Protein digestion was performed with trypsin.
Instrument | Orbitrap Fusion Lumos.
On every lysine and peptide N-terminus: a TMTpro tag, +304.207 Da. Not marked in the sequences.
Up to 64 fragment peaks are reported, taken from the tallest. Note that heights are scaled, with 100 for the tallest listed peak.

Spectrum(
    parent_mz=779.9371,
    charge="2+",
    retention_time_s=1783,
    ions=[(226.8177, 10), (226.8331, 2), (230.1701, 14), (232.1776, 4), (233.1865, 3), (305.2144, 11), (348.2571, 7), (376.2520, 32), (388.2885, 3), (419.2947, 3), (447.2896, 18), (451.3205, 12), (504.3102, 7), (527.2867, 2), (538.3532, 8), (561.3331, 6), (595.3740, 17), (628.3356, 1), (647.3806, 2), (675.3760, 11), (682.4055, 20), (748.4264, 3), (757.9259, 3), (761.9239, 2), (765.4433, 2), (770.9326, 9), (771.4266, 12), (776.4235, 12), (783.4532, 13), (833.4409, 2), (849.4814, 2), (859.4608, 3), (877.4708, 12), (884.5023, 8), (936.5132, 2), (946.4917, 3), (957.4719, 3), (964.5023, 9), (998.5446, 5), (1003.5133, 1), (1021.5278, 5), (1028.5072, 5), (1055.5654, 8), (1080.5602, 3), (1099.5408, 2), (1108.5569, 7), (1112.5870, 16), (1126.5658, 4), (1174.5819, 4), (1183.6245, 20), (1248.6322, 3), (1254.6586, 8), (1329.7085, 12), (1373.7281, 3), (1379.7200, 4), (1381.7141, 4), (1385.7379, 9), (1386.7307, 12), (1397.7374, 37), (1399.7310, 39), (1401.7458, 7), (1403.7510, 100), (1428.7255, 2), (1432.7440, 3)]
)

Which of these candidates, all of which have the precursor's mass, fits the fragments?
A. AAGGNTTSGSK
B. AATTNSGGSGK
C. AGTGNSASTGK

Chosen: A (AAGGNTTSGSK). Matches (b and y ions) = 20 for A, 8 for B and 4 for C.

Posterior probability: 0.99
Fragment ions:
whole tag	305.2144
a1	348.2571
b1	376.2520
a2	419.2947
b2	447.2896
y1	451.3205
b3	504.3102
y2	538.3532
b4	561.3331
y3	595.3740
a5	647.3806
b5	675.3760
y4	682.4055
a6	748.4264
y5-H2O	765.4433
prec-H2O++	770.9326
prec-NH3++	771.4266
b6	776.4235
y5	783.4532
a7	849.4814
b7-H2O	859.4608
b7	877.4708
y6	884.5023
a8	936.5132
b8-H2O	946.4917
b8	964.5023
y7	998.5446
b9-H2O	1003.5133
b9	1021.5278
y8	1055.5654
a10	1080.5602
b10	1108.5569
y9	1112.5870
y10	1183.6245